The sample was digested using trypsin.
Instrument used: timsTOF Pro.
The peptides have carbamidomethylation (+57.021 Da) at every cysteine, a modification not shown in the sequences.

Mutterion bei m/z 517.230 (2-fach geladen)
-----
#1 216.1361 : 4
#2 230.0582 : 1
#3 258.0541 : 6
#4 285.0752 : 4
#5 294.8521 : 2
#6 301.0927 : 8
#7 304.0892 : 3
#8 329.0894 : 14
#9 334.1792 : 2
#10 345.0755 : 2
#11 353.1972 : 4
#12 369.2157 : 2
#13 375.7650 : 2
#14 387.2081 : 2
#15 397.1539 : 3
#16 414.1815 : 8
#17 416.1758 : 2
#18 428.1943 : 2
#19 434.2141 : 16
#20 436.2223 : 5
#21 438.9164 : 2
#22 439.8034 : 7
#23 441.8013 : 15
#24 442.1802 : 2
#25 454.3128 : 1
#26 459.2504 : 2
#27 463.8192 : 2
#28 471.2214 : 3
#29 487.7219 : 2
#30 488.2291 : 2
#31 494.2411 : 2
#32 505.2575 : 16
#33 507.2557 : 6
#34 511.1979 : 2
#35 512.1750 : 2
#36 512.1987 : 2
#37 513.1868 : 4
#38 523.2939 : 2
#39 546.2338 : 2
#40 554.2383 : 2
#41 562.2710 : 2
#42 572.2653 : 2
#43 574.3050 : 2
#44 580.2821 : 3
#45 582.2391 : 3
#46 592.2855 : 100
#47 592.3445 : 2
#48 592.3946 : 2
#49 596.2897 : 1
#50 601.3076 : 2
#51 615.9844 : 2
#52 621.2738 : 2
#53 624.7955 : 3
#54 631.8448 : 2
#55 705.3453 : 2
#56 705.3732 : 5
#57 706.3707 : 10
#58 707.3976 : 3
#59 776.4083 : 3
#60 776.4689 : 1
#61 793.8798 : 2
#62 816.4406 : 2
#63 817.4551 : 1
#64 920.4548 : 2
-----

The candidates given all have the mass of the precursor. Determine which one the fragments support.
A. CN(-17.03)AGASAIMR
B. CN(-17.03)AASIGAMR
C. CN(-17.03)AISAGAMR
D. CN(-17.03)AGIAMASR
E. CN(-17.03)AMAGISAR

Candidate C. Matched b and y fragment ions: 4 for A, 5 for B, 8 for C, 4 for D and 4 for E.

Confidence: probable, 90%
Interpreted peaks:
| m/z | ion |
|---|---|
| 592.2855 | y6 |
| 505.2575 | y5 |
| 434.2141 | y4 |
| 329.0894 | b3 |
| 414.1815 | a4 |
| 301.0927 | a3 |
| 258.0541 | b2 |
| 705.3732 | y7 |
| 776.4083 | y8 |
| 582.2391 | b6-H2O |
| 488.2291 | y5-NH3 |
| 511.1979 | b5-H2O |
| 512.1750 | b5-NH3 |
| 442.1802 | b4 |
| 230.0582 | a2 |